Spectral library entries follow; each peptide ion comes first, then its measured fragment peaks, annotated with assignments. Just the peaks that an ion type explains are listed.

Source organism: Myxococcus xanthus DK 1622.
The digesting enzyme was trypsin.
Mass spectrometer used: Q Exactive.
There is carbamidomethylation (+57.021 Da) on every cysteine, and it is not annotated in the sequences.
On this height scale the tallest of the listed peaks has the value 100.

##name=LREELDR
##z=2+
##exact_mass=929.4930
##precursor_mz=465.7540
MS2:
84.045, 9% immonium E-H2O
86.097, 72% immonium L/I
88.040, 4% immonium D
102.055, 6% immonium E
112.087, 20% immonium R-NH3
158.092, 14% y1-NH3
175.119, 100% y1
253.166, 19% b2-NH3
270.192, 8% b2
273.119, 6% y2-NH3
290.147, 3% y2
400.699, 8% y6-NH3 2+
403.231, 7% y3
409.210, 5% y6 2+
456.743, 4% prec-H2O 2+
457.241, 12% prec-NH3 2+
528.277, 14% b4
532.271, 7% y4
641.360, 7% b5
643.307, 5% y5-H2O
661.316, 19% y5
756.389, 30% b6
800.388, 8% y6-NH3
ID confidence: 90%

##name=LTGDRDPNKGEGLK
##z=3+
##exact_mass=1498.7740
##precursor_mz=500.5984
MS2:
129.102, 35% y1-H2O
130.086, 24% y1-NH3
147.113, 31% y1
187.144, 39% a2
212.103, 8% internal-PN
215.139, 16% b2
244.093, 4% internal-GEG
260.197, 5% y2
272.136, 5% internal-DR
317.218, 18% y3
412.734, 3% y8-H2O 2+
413.228, 12% y8-NH3 2+
421.740, 52% y8 2+
444.184, 12% internal-GDRD
446.260, 4% y4
462.902, 4% y13 3+
485.276, 5% y5-H2O
494.927, 3% prec-NH3 3+
503.283, 30% y5
557.304, 11% y10 2+
620.799, 5% b12 2+
631.377, 14% y6
634.322, 7% y12-H2O 2+
634.819, 12% y12-NH3 2+
643.328, 76% y12 2+
658.316, 70% b6
684.847, 10% y13-H2O 2+
685.342, 17% y13-NH3 2+
693.852, 100% y13 2+
745.421, 11% y7
842.472, 16% y8
869.415, 5% b8
ID confidence: 99%